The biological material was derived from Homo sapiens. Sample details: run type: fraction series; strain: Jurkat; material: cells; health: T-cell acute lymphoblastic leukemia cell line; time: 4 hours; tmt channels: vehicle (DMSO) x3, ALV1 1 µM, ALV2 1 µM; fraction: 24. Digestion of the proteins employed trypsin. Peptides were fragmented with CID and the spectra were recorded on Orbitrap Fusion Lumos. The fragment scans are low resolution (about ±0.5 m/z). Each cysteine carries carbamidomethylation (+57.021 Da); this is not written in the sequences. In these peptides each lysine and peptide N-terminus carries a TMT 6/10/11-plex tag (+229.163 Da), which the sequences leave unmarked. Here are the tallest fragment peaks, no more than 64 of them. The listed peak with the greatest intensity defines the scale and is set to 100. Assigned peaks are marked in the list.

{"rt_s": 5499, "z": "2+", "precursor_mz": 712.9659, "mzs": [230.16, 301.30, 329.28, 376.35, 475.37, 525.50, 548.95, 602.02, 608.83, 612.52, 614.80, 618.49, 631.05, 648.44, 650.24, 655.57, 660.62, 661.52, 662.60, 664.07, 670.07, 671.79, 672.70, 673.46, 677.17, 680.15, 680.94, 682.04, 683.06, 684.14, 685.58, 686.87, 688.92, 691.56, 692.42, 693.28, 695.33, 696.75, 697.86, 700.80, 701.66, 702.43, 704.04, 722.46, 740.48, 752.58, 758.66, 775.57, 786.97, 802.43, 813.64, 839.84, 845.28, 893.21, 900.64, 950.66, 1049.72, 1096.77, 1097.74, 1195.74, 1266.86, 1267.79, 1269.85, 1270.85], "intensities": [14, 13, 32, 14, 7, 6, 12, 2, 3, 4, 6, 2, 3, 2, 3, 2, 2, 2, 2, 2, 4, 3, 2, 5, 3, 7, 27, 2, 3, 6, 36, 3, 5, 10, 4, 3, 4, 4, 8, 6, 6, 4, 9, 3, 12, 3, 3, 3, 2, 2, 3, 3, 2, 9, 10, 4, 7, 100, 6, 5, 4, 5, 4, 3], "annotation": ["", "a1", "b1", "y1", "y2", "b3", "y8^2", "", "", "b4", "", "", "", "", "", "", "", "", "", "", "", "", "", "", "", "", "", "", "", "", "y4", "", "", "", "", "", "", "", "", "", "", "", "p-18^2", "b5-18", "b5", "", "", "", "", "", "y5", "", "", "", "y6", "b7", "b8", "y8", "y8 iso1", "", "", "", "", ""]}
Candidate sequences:
  VPVSQPIVK: 0.99
Modifications: only the fixed ones
Elemental formula: C61[13C]8H119N13[15N]2O16
Mass error: +0.3 ppm
Matched intensity: 56%
Bond coverage: 6 of 8
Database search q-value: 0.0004
Protein match: Isoform 4 of Serine/threonine-protein phosphatase 2A 56 kDa regulatory subunit gamma isoform (PPP2R5C, Q13362-4)
Position in protein: 53-61